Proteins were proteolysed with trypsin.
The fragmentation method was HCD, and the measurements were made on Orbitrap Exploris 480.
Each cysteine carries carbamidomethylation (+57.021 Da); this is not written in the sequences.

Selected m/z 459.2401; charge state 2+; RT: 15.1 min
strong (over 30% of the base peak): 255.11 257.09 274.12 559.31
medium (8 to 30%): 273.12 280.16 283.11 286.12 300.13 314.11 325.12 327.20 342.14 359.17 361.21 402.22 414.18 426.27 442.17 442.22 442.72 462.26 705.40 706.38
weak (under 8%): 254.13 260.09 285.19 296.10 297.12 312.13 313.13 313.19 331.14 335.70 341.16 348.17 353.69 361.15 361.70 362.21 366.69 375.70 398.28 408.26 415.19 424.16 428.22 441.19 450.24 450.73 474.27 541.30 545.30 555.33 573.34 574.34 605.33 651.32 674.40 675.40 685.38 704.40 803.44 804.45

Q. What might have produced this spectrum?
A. NPFPTKVD [firm]

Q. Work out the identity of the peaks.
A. y5^2+ at 280.16; PTK internal at 327.20; b3-18 at 341.16; b3-17 at 342.14; y6^2+ at 353.69; b3 at 359.17; y3 at 361.21; y7^2+ at 402.22; PTKV internal at 426.27; prec-18^2+ at 450.24; prec-17^2+ at 450.73; y4 at 462.26; FPTK internal at 474.27; y5-18 at 541.30; y5 at 559.31; y6 at 706.38

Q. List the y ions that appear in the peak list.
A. y3, y4, y5, y6 and y7.

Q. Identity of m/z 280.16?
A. That peak, m/z 280.16, is y5^2+: the last 5 residues (PTKVD), charge 2+.

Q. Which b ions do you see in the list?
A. b3.

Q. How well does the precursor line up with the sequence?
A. The calculated m/z is 459.2400, so the error is +0.2 ppm.